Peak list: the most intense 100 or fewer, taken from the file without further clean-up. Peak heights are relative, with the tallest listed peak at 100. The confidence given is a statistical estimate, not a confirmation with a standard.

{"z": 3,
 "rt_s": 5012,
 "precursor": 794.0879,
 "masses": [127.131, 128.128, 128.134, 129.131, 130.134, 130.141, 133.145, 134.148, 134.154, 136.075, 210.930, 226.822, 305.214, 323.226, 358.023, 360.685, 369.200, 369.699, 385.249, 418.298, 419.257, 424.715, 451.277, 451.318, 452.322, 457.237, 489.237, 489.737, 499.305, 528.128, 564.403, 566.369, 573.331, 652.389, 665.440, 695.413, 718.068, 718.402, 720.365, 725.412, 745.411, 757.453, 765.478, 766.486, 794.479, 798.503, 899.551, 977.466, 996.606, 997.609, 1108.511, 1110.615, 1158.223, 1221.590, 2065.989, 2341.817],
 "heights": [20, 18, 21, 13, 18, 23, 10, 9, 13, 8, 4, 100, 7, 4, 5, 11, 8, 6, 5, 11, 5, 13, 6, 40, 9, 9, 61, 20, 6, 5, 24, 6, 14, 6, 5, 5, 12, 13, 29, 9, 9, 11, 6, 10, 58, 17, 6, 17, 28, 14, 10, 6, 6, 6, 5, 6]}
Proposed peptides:
1. [+304.2071]-GGPGM[+15.9949]QEMLYPTSFLK[+304.2071] 99%
Monoisotopic mass: 2379.2464 Da | Error: -1.9 ppm | Intensity explained: 46% | Bonds covered: 11 of 15 | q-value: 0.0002 | Neutral mass: 2379.242 Da
Annotation: y1 (451.318), y2 (564.403), y4 (798.503), y5 (899.551), y6 (996.606), b2 (419.257), b4 (573.331), b5 (720.365), b7 (977.466), b8 (1108.511), b9 (1221.590), immonium Y (136.075), tag ion (305.214), reporter ion (127.131), reporter ion (128.128), reporter ion (128.134), reporter ion (129.131), reporter ion (130.134), reporter ion (130.141), reporter ion (133.145), reporter ion (134.148), reporter ion (134.154), y1 isotope (452.322), y6 isotope (997.609)

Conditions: Digestion protease: trypsin. Acquired on Orbitrap Fusion Lumos.